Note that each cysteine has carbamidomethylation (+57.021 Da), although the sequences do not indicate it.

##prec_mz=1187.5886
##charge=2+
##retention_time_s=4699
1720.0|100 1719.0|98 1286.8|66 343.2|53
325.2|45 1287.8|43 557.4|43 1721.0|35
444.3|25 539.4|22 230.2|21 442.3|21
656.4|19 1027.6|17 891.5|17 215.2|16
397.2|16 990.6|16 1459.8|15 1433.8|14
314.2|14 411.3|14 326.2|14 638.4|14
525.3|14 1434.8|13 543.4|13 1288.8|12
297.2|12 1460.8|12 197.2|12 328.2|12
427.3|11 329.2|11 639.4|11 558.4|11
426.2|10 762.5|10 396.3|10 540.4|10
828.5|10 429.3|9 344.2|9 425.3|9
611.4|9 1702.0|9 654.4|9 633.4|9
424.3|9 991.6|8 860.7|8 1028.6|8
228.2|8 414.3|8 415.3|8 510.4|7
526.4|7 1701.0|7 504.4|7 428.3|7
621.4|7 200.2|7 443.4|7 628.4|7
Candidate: LTQVDVPSTFPAQVEEEEDLK
Certainty: 0.99
Modifications: none
Monoisotopic mass: 2373.1588 Da
Mass error: +1.6 ppm
Cleavages seen: 12 of 20
From protein: Uncharacterized protein (TGME49_246720, A0A125YIW9)
Organism: Toxoplasma gondii
Observed mass: 2373.163 Da
Residues the ladder does not order: L1-T2, P7-T9, P11-Q13, E18-K21
Labelled peaks: b2-H2O = 197.2, b2 = 215.2, b3-H2O = 325.2, b3 = 343.2, a4 = 414.3, b4-H2O = 424.3, b4-NH3 = 425.3, b4 = 442.3, b4 iso1 = 443.4, y4 = 504.4, b5-H2O = 539.4, b5 = 557.4, b5 iso1 = 558.4, a6 = 628.4, y5 = 633.4, b6-H2O = 638.4, b6 = 656.4, y6 = 762.5, y7 = 891.5, y8 = 990.6, y8 iso1 = 991.6, y11 = 1286.8, y11 iso1 = 1287.8, y12 = 1433.8, y12 iso1 = 1434.8, y15-H2O = 1701.0, y15 = 1719.0, y15 iso1 = 1720.0

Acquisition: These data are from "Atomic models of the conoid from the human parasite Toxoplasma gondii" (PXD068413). Derived from Toxoplasma gondii. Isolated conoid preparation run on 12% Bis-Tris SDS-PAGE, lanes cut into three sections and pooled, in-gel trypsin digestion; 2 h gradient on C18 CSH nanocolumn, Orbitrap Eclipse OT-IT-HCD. Proteins were proteolysed with trypsin. The measurements were made on Orbitrap Eclipse. MS2 resolution: low (0.5 m/z tolerance).